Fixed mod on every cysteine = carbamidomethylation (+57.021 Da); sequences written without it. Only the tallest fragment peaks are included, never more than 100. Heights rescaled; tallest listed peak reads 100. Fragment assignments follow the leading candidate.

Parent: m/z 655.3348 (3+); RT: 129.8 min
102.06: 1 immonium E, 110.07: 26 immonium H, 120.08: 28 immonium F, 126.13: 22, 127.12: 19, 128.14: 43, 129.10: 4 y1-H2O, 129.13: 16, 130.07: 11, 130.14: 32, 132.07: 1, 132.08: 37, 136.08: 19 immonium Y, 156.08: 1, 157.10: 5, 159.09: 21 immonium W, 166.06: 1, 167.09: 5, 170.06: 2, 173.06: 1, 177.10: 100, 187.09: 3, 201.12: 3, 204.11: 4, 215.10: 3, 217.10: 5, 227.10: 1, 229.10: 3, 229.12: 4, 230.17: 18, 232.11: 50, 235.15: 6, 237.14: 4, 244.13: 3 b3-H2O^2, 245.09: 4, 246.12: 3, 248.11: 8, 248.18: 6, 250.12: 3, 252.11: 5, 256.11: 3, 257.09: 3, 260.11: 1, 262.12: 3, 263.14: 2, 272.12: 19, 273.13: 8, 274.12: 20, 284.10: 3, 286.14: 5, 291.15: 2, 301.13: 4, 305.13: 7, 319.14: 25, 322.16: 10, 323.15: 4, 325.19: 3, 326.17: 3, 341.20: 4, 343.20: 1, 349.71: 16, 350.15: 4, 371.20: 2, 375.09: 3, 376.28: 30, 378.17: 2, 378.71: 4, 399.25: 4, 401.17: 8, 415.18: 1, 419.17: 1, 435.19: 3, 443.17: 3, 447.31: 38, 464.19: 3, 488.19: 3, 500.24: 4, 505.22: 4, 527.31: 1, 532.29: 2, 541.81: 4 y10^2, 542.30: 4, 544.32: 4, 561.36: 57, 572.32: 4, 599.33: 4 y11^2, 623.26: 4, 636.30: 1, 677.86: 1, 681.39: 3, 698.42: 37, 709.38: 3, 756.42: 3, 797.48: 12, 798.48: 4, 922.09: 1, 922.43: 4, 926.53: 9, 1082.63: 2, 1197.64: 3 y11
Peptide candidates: {"(+43.01)-FKWYVDGVEVHNAKTK": 0.40}

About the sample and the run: Organism: Homo sapiens. The sample: material: induced sputum supernatant. These are HCD spectra.